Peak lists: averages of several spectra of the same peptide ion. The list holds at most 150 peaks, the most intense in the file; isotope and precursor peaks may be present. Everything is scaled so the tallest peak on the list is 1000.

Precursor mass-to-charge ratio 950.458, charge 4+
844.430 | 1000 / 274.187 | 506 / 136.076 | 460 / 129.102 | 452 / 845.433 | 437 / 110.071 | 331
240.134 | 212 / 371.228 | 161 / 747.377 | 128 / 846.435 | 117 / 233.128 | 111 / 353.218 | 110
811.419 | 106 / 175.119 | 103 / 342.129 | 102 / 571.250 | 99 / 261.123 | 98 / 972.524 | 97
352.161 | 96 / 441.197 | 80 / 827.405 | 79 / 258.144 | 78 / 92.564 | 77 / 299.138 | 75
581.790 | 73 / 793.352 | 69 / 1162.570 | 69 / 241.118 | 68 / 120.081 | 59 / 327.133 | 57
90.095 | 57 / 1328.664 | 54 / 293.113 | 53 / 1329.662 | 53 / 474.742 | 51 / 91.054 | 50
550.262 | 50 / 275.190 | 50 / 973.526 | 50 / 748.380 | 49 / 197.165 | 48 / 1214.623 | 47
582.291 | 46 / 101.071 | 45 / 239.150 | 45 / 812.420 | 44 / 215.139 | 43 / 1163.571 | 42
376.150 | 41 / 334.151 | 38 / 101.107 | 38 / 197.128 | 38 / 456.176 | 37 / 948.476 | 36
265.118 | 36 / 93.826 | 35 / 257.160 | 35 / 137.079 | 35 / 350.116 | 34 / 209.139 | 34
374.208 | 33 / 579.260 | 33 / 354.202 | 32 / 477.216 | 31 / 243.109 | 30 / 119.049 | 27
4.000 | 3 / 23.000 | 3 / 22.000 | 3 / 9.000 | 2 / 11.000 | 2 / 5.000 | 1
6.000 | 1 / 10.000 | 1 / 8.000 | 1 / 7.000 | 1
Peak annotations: 175.119 (y1 +R) | 274.187 (y2 +V) | 747.377 (y6) | 844.430 (y7 +P) | 972.524 (y8 +K) | 1214.623 (y10 +NQ) | 1328.664 (y11 +N) | 258.144 (b2 +KE) | 371.228 (b3 +I) | 811.419 (b7) | 948.476 (b8 +H) | 474.742 (b8++) | 1162.570 (b10 +VD) | 581.790 (b10++) | 257.160 (y2-NH3) | 827.405 (y7-NH3) | 240.134 (b2-H2O) | 241.118 (b2-NH3) | 353.218 (b3-H2O) | 354.202 (b3-NH3) | 101.107 (a1) | 233.128 (int PY-CO) | 243.109 (int NQ) | 261.123 (int PY) | 265.118 (int TY) | 293.113 (int YE) | 299.138 (int YY-CO) | 327.133 (int YY) | 342.129 (int PDE) | 352.161 (int HVD) | 374.208 (int PYL) | 376.150 (int DPY) | 441.197 (int PDEV) | 456.176 (int YYE) | 477.216 (int PYLC) | 571.250 (int PPFND) | 101.071 (imm(Q)) | 110.071 (imm(H)) | 120.081 (imm(F)) | 136.076 (imm(Y)) | 137.079 (imm(Y) isotope) | 275.190 (y2 isotope) | 582.291 (b10++ isotope) | 748.380 (y6 isotope) | 812.420 (b7 isotope) | 845.433 (y7 isotope) | 846.435 (y7 2nd isotope) | 973.526 (y8 isotope) | 1163.571 (b10 isotope) | 1329.662 (y11 isotope)
Peptide candidates: {"KEIPDEVHVDPYLCTYYYEINNQKPPFNDVR": 0.90}
Bonds covered: 12 of 30
From protein: Periplasmic oligopeptide-binding protein OppA (oppA, P23843)
Order not fixed by the main ion series: K1-E2, P4-V7, V9-D10, P11-I20, N22-Q23, P26-D29

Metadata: Sample from Escherichia coli. Fragmentation by HCD.